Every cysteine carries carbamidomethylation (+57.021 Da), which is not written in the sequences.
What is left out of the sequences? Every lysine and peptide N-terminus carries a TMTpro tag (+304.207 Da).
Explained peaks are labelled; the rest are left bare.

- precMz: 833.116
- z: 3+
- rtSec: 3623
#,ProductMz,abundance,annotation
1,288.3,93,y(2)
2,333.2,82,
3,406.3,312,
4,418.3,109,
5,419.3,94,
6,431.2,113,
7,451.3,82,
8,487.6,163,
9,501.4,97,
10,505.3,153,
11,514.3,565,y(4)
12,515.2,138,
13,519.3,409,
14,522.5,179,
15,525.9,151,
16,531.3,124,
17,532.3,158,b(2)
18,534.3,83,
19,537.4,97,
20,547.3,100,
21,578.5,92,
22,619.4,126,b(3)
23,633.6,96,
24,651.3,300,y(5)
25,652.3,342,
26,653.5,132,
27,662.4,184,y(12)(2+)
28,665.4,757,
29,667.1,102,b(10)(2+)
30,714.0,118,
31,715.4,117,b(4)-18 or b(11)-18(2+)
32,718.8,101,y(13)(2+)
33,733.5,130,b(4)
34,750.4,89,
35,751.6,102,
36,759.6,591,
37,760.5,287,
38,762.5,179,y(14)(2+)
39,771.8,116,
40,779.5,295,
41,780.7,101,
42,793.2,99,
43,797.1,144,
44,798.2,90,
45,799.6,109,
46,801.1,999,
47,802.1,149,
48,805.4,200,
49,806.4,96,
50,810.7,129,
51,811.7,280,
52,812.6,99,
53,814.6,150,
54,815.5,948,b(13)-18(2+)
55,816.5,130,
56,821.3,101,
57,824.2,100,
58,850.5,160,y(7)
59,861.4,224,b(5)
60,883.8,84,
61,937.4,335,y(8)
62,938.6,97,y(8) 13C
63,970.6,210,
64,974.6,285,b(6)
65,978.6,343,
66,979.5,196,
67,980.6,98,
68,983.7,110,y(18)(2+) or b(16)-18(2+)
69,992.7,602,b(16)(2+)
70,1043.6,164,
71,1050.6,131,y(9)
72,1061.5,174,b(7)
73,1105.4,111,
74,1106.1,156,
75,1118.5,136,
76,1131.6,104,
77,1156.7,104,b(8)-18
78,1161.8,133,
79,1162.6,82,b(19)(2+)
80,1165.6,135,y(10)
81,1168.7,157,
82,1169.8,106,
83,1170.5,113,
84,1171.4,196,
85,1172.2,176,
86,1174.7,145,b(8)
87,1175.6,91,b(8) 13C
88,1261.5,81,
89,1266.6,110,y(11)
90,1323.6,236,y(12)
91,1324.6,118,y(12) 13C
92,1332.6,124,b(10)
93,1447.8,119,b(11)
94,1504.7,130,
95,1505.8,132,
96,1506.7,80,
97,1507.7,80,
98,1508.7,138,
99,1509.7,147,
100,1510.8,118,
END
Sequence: NISNQLSIGTDISAQHPELR [confident]
Calculated mass: 2496.3257 Da; Matched intensity: 35%; Bonds covered: 16 of 19; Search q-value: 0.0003; Source protein: Secernin-2 (SCRN2, Q96FV2); Protein's organism: Homo sapiens; Order taken from the database: N1-I2, A14-Q15, P17-E18

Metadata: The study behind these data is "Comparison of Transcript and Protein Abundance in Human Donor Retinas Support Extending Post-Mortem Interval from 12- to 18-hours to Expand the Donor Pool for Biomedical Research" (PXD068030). In terms of species, the sample is from Homo sapiens. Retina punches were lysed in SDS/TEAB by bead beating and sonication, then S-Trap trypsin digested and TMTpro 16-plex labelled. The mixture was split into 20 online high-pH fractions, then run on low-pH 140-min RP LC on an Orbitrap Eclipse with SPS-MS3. Conditions of this sample: material: retina (macular punch inferior to fovea); mixed in multiplex: post-mortem interval 12 h and 18 h, 7 donors; fraction: high pH fraction 23% acetonitrile. Digestion protease: trypsin. How were the spectra acquired? On Orbitrap Eclipse, using CID. Expect fragment mass errors of up to 0.5 m/z.